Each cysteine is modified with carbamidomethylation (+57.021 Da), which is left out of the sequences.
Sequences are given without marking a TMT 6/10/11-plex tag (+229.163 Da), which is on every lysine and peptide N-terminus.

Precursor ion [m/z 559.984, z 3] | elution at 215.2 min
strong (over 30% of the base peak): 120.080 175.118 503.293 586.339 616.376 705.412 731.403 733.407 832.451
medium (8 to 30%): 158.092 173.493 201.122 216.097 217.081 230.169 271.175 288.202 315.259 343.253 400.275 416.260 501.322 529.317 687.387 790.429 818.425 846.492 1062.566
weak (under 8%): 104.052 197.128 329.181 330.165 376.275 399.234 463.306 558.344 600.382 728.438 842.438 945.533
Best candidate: IGEGFLTDLSQLR
Confidence: almost certain, 99%
Modified residues: only the fixed ones; Formula: C72[13C]4H125N18[15N]O23; Bond coverage: 12 of 12; Order not fixed by the main ion series: none
Ions assigned: 120.080 (immonium F); 158.092 (y1-NH3); 175.118 (y1); 201.122 (LS internal); 216.097 (SQ internal); 217.081 (TD internal); 230.169 (tag ion); 271.175 (y2-NH3); 288.202 (y2); 315.259 (a1); 329.181 (LSQ internal); 330.165 (LTD internal); 343.253 (b1); 399.234 (y3-NH3); 400.275 (b2); 416.260 (y3); 501.322 (a3); 503.293 (y4); 529.317 (b3); 558.344 (a4); 586.339 (b4); 616.376 (y5); 705.412 (a5); 731.403 (y6); 733.407 (b5); 832.451 (y7); 846.492 (b6); 945.533 (y8); 1062.566 (b8)

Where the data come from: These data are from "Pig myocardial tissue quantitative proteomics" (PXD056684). The sample analysed here came from Sus scrofa domesticus. The sample: strain: Large White; material: myocardial tissue. Proteins were proteolysed with trypsin. For these measurements the instrument was Orbitrap Fusion and fragmentation was done by HCD.